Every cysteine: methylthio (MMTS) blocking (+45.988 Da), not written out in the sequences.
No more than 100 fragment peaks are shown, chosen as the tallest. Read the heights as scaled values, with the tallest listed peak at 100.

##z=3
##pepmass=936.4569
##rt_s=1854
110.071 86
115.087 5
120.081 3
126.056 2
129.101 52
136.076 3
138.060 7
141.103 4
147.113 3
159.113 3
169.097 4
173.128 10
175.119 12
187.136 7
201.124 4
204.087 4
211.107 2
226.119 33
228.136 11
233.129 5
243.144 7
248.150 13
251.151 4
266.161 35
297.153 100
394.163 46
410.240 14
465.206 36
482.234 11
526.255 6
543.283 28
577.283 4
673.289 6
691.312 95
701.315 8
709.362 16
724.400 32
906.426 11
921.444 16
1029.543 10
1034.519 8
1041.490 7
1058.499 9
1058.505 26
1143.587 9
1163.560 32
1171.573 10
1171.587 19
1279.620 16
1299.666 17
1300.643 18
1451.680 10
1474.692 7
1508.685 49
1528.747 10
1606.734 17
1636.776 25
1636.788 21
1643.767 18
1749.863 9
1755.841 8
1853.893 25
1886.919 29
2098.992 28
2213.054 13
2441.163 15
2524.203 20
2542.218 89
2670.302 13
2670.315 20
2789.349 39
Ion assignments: y(1) +R 175.12; y(6) 724.40; y(9) 2+ +DPD 526.26; y(11) +DL 1279.62; y(13) +GD 1451.68; y(14) +G 1508.69; y(15) +K 1636.78; y(16) +L 1749.86; y(17) +H 1886.92; y(19) +PD 2098.99; y(20) +N 2213.05; y(21) 2+ +L 1163.56; y(22) +D 2441.16; y(23) +T 2542.22; y(24) +K 2670.30; b(2) +HK 266.16; b(4) +TD 482.23; b(6) +LN 709.36; b(8) +PD 921.44; b(9) +H 1058.50; b(10) +L 1171.59; b(11) +K 1299.67; b(14) +GGD 1528.75; b(15) +D 1643.77; y(23)-H2O 2524.20; b(2)-H2O 248.15; b(4)-NH3 465.21; b(10)-H2O 2+ 577.28; b(17)-H2O 1853.89; a(10) 1143.59; LS-CO internal 173.13; LS internal 201.12; LN internal 228.14; KGG internal 243.14; HL internal 251.15; immonium H 110.07; immonium Y 136.08
Plausible peptides:
- HKTDLNPDHLKGGDDLDPDYVLSSR - 99%
Mods: none | Molecular formula: C120H187N35O43 | Calculated monoisotopic mass: 2806.3522 Da | Precursor mass error: -1.2 ppm | Explained intensity: 54% | Protein match: creatine kinase (CKB, A0AAD8CGR3) | Order taken from the database: P7-D8, G13-D14, D17-D19, Y20-S24

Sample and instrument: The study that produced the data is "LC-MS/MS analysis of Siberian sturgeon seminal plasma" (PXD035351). The specimen is from Acipenser baerii. Sample details: material: seminal plasma; treatment: LH-RH injection. The digestion used trypsin. The measurements were made on Orbitrap Exploris 480.